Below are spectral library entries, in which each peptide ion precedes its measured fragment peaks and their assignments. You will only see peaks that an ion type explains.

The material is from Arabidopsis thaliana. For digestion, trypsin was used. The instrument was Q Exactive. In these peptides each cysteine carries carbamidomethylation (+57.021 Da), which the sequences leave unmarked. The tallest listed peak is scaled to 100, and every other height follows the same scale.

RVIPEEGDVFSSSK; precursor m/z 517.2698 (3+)
369.259 100 b3+
408.215 29 y4+
555.279 61 y5+
595.362 70 b5+
654.348 14 y6+
769.381 16 y7+
826.397 40 y8+
896.450 66 b8+
955.451 15 y9+
Certainty: 99%